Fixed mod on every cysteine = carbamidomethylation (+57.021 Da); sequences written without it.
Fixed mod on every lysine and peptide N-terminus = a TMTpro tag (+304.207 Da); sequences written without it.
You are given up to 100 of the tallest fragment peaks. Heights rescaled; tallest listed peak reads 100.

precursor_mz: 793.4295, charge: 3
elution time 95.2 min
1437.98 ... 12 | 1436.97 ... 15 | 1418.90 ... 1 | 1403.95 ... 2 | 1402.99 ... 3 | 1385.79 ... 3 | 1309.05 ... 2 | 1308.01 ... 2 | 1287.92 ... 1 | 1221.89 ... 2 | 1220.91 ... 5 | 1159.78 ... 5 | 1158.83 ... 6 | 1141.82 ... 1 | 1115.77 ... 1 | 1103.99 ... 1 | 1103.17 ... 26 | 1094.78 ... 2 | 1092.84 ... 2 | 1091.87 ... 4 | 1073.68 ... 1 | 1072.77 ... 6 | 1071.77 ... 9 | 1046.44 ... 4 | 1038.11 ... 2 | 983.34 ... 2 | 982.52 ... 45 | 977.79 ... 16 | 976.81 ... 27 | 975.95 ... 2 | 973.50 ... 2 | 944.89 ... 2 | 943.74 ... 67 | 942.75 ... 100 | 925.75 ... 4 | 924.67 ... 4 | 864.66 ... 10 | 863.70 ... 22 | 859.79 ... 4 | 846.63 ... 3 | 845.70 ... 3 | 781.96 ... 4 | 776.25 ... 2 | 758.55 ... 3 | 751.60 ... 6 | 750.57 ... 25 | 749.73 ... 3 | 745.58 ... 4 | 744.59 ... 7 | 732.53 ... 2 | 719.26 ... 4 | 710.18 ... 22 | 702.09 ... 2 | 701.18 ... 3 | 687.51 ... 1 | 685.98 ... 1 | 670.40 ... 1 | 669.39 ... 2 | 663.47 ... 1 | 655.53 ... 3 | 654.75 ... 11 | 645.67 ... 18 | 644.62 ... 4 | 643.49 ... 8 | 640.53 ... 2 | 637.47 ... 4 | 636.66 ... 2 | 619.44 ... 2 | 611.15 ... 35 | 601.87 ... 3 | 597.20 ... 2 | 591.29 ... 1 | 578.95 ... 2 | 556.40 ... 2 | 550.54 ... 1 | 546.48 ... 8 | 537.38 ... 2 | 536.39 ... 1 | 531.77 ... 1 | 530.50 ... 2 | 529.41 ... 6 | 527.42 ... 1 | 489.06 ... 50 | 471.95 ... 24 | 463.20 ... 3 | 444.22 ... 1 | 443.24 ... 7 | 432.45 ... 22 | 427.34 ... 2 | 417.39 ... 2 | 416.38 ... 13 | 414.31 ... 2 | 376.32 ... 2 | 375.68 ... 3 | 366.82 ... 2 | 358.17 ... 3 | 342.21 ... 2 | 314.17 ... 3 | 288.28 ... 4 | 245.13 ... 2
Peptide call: ASSSILIDESEPTTNIQIR - almost certain
Modified residues: only the fixed ones
Molecular formula: C95[13C]7H173N25[15N]2O37
Precursor error: +0.2 ppm
Bond coverage: 14 of 18
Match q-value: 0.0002
Source protein: NSFL1 cofactor p47 (NSFL1C, Q9UNZ2)
Organism: Homo sapiens
What each peak is:
mz,ion
288.28,y2
376.32,b1
416.38,y3
417.39,y3+i
432.45,b6(2+)
471.95,y8(2+)
489.06,b7(2+)
529.41,y4
530.50,y4+i
546.48,b8(2+)
611.15,b9(2+)
619.44,b4-18
637.47,b4
643.49,y5
645.67,b10-18(2+)
654.75,b10(2+)
710.18,b11-18(2+)
732.53,b5-18
744.59,y6
745.58,y6+i
750.57,b5
751.60,b5+i
863.70,b6
864.66,b6+i
924.67,y8-18
942.75,y8
943.74,y8+i
976.81,b7
977.79,b7+i
1071.77,y9
1072.77,y9+i
1091.87,b8
1092.84,b8+i
1158.83,y10
1220.91,b9
1221.89,b9+i
1308.01,b10
1309.05,b10+i
1385.79,y12-17
1402.99,y12
1403.95,y12+i
1436.97,b11
1437.98,b11+i

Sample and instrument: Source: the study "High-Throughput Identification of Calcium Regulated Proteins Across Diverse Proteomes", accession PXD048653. Taxonomy: Homo sapiens. Experimental condition: strain: HEK293T; material: cell lysate, soluble fraction after heating; treatment: thermal gradient 42-62 °C (PISA). The digest was prepared with trypsin. Instrument and fragmentation method: Orbitrap Eclipse, CID. Fragment tolerance: 0.5 m/z.